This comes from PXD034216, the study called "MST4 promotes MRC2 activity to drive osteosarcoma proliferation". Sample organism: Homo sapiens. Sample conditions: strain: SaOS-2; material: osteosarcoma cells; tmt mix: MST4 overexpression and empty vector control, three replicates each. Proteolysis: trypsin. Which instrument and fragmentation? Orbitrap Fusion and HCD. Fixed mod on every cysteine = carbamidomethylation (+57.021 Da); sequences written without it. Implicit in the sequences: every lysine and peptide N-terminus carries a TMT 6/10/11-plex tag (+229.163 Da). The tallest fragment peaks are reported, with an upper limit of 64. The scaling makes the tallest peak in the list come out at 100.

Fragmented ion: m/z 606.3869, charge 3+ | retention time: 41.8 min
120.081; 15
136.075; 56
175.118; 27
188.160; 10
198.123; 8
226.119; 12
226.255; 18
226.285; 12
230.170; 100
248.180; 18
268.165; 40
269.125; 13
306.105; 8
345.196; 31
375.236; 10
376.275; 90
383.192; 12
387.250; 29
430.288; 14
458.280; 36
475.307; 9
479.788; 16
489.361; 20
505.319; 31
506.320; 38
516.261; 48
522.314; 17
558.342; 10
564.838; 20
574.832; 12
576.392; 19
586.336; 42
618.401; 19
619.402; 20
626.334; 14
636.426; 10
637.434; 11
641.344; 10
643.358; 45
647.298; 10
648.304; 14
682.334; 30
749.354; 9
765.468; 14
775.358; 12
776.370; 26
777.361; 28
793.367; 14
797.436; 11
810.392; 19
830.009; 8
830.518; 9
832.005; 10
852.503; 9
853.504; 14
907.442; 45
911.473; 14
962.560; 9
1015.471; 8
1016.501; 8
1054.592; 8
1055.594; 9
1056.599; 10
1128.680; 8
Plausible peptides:
#1 KADAGGLGISIK [near certain]
Modified residues: only the fixed ones
Error: -0.1 ppm
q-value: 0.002
Protein match: Alpha-1-syntrophin (SNTA1, Q13424)
Species: Homo sapiens
Order not fixed by the main ion series: K1-D3, A4-G6, L7-G8
Peak identities: 376.275 = y1, 489.361 = y2, 576.392 = y3, 430.288 = y6^2, 387.250 = b3^2, 479.788 = b6^2, 1128.680 = b8, 564.838 = b8^2, 230.170 = cleaved tag